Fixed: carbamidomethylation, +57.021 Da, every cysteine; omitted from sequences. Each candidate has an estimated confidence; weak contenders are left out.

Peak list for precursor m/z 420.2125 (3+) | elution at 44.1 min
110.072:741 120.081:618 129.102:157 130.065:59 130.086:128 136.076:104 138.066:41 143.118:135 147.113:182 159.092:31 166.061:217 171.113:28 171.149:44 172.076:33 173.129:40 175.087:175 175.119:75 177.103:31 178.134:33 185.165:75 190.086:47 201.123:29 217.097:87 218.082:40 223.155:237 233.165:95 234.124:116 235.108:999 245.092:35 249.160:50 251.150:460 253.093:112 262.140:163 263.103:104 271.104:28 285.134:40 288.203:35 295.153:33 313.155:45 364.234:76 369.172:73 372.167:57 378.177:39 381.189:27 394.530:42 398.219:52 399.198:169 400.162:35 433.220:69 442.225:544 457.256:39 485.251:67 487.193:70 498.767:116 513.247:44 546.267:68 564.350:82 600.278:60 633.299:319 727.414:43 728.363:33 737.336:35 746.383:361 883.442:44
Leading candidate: DFIHISFHDK
ID confidence: 0.99
Not ruled out: none in contention
Modified residues: none
Molecular formula: C59H83N15O16
Calculated mass: 1257.6142 Da
Precursor mass error: +1.1 ppm
Intensity explained: 75%
Neutral mass: 1257.616 Da
Order not shown by the fragments: D1-F2
Matched peaks: 147.11 is y1 | 262.14 is y2 | 399.20 is y3 | 546.27 is y4 | 633.30 is y5 | 746.38 is y6 | 883.44 is y7 | 442.23 is y7^2+ | 295.15 is y7^3+ | 498.77 is y8^2+ | 263.10 is b2 | 513.25 is b4 | 129.10 is y1-H2O | 130.09 is y1-NH3 | 381.19 is y3-H2O | 433.22 is y7-H2O^2+ | 245.09 is b2-H2O | 235.11 is a2 | 485.25 is a4 | 173.13 is int. IS-CO | 201.12 is int. IS | 223.16 is int. IH-CO | 251.15 is int. IH | 253.09 is int. HD | 285.13 is int. FH | 364.23 is int. IHI | 372.17 is int. SFH | 398.22 is int. FIH | 400.16 is int. FHD | 487.19 is int. SFHD | 110.07 is imm. H | 120.08 is imm. F

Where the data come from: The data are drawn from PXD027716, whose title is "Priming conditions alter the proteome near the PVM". The sample comes from Mus musculus. Experimental condition: strain: T. gondii ME49 expressing GFP and luciferase; material: bone marrow-derived dendritic cells; treatment: Toxoplasma gondii infection; time: 2 h post-infection. The peptides come from proteins digested with trypsin. Precursors were fragmented using HCD; instrument: Q Exactive HF.